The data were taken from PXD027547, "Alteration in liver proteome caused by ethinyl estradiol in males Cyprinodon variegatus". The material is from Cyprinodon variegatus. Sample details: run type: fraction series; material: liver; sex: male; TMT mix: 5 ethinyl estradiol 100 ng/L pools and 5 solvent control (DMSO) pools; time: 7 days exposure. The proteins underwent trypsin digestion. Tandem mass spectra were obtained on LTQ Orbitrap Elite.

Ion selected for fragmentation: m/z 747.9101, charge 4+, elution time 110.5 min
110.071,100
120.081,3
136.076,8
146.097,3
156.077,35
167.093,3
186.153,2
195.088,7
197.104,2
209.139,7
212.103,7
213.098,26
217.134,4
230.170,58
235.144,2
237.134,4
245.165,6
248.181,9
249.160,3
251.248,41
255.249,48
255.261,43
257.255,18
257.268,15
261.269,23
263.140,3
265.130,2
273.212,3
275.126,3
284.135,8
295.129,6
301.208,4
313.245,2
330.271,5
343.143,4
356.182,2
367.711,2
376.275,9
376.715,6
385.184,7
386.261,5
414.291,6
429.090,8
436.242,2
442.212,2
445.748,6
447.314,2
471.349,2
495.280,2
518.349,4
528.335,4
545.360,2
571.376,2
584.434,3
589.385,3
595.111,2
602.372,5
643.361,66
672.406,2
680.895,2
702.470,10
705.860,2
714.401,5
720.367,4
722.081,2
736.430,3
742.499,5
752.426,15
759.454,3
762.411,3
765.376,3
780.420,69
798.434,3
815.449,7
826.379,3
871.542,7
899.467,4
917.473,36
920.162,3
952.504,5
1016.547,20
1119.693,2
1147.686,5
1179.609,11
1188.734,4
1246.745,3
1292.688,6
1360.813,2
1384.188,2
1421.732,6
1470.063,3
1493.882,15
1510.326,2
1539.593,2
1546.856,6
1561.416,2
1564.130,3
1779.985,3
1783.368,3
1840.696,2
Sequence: [TMT6plex]-ALNDHHVYLEGTLLK[TMT6plex]PNMVTAGH
Match confidence: very high
Runners-up: none
Modifications: a TMT 6/10/11-plex tag on the N-terminus and a TMT 6/10/11-plex tag on K15
Matched intensity: 56%
Cleavages seen: 14 of 22
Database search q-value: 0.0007
Cleavage: one end was not made by the enzyme
Order taken from the database: G11-V19
Identified fragments:
  110.071 imm(H)
  136.076 imm(Y)
  156.077 y1
  195.088 y2-18
  209.139 int(HV-28)
  212.103 int(PN)
  213.098 y2
  230.170 cleaved tag
  235.144 int(VY-28)
  237.134 int(HV)
  263.140 int(VY)
  273.212 a1
  275.126 int(HH)
  284.135 y3
  301.208 b1
  343.143 int(PNM)
  385.184 y4
  414.291 b2
  442.212 int(PNMV)
  471.349 int(LK[TMT6plex])
  528.335 b3
  584.434 int(LLK[TMT6plex])
  643.361 b4
  752.426 a5
  762.411 b5-18
  780.420 b5
  899.467 b6-18
  917.473 b6
  1016.547 b7
  1179.609 b8
  1292.688 b9
  1421.732 b10